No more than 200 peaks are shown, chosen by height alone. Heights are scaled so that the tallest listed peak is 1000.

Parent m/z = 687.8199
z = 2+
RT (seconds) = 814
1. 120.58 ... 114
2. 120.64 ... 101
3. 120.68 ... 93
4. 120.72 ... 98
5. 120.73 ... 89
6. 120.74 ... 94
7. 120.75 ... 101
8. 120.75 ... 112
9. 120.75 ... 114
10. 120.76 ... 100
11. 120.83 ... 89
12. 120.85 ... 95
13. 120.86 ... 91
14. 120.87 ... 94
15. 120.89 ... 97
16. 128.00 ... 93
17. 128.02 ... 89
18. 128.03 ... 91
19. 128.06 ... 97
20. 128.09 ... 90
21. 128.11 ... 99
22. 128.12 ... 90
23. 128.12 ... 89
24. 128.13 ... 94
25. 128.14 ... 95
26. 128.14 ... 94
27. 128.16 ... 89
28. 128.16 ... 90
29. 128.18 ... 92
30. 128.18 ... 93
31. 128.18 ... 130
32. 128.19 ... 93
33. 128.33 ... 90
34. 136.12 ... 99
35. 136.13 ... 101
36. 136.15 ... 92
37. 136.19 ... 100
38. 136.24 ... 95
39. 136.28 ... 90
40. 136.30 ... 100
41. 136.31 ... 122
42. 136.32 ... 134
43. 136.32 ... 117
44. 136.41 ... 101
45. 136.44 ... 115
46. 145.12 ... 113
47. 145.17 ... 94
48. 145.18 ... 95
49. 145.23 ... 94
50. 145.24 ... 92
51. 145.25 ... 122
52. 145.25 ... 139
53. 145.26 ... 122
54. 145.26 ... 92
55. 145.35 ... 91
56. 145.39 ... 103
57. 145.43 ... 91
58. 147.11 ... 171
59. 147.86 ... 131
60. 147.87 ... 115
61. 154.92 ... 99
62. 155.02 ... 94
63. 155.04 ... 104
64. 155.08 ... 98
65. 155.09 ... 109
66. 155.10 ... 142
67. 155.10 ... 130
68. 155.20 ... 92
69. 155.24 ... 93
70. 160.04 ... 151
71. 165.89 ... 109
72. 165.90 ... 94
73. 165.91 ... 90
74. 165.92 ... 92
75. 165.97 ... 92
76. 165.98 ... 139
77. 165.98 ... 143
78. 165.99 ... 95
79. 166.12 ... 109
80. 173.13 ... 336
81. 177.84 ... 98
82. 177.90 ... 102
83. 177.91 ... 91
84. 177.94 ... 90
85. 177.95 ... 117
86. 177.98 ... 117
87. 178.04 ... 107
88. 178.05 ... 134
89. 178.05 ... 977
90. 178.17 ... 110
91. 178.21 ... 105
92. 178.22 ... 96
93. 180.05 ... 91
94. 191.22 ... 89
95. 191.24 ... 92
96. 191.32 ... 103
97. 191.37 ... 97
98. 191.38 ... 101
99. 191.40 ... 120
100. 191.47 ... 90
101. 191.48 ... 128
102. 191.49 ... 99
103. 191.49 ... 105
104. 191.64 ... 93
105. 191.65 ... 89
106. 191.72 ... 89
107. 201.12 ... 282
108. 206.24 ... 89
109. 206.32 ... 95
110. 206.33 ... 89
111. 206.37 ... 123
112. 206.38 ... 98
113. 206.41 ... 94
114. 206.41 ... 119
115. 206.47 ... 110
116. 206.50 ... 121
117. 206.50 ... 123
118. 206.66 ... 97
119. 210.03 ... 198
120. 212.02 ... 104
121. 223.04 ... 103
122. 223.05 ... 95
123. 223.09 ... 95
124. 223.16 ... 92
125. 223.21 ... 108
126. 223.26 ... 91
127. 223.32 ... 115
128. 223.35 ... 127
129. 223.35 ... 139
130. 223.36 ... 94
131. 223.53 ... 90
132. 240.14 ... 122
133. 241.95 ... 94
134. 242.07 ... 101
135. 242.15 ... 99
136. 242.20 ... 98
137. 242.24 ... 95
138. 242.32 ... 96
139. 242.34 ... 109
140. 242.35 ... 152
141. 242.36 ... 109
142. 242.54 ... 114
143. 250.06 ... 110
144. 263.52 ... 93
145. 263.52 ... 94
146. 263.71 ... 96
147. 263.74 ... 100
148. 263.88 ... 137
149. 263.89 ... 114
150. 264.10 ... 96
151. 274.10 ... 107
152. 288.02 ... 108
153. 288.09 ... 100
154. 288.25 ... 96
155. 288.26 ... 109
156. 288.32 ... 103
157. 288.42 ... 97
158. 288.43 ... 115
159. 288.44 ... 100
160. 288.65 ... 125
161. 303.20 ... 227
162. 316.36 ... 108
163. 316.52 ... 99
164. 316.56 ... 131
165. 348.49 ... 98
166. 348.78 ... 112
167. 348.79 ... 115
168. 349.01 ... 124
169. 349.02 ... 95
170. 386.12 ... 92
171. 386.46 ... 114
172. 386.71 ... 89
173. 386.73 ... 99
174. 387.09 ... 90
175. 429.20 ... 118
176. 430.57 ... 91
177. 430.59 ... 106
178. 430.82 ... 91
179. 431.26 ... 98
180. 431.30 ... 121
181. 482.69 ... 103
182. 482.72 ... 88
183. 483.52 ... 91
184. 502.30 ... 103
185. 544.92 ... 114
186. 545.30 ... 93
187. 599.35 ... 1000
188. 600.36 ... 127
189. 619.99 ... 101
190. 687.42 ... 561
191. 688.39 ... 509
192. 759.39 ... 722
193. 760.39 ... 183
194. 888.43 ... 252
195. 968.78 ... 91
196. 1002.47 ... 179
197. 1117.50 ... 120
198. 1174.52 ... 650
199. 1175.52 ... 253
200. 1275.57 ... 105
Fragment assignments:
y6	599.35
y7	759.39
y11	1174.52
a2	173.13
b2	201.12
y11 M+1	1175.52
y8	888.43
y3	303.20
y7 M+1	760.39
y9	1002.47
y1	147.11
y6 M+1	600.36
b3-H2O	240.14
y10	1117.50
TGD internal	274.10
y12	1275.57
y5	502.30
y4	431.26
Peptide: VTGDNEC(cam)PAQGVK [99%]
Mods: carbamidomethylation on C7
Monoisotopic mass: 1373.6245 Da
Explained intensity: 20%
Bonds covered: 11 of 12
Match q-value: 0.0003
From protein: S-layer protein (KsCSTR_09970, A0A6G7GLF5)
Residues: 1489-1501
Organism: Kuenenia stuttgartiensis
Precursor neutral mass: 1373.625 Da
Cleavage: one end was not made by the enzyme

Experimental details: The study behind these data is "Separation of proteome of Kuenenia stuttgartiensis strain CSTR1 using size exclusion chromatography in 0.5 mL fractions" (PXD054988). The sample derives from Candidatus Kuenenia stuttgartensis. Experimental condition: run type: fraction series; strain: CSTR1; material: cell extract; extract: size exclusion fraction F3 (0.5 mL); fraction: F3. The proteins were cleaved with trypsin. How were the spectra acquired? On Orbitrap Fusion, using HCD.